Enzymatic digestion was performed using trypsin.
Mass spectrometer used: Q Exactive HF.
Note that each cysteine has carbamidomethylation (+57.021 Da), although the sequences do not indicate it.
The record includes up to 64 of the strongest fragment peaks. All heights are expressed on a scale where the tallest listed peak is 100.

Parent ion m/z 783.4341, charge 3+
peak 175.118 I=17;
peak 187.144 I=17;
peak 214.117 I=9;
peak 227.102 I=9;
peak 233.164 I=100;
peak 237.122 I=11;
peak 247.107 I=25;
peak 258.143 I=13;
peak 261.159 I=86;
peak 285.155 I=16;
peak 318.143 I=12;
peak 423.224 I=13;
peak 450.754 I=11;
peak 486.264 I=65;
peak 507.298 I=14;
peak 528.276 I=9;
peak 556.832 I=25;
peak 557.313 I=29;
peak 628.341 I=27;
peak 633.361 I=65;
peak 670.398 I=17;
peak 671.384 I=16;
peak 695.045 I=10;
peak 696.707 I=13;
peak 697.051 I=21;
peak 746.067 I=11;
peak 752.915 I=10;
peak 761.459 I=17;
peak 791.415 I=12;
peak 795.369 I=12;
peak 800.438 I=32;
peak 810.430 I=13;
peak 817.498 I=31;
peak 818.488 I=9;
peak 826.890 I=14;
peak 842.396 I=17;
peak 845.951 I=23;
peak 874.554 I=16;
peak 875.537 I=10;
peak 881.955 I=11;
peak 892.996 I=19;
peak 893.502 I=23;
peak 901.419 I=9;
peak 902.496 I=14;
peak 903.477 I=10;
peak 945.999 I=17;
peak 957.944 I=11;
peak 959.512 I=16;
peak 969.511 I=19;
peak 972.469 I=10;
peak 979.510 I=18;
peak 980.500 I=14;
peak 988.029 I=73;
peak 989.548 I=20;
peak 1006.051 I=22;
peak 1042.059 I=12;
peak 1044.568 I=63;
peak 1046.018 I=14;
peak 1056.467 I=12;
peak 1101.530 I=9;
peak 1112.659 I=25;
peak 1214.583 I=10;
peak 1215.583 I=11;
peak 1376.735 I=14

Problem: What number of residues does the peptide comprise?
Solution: Residues: 21.

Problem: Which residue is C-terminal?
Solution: Lysine, i.e. K.

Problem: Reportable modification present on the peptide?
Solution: Modifications to report: none.

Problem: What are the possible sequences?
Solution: IFIGNLADKTTNADIKPLFEK
ID confidence: high
Not ruled out: none in contention

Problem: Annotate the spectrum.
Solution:
- 233.164: a2
- 261.159: b2
- 988.029: y18^2
- 633.361: y5
- 1044.568: y19^2
- 893.502: y16-H2O^2
- 845.951: y15^2
- 989.548: y8
- 979.510: y18-NH3^2
- 761.459: y6
- 874.554: y7
- 959.512: y17^2
- 285.155: int IGN
- 1376.735: y12
- 902.496: y16^2
- 258.143: y2-H2O
- 810.430: y14^2
- 423.224: y3
- 752.915: y13^2
- 528.276: b5-NH3

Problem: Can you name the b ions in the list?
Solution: b2.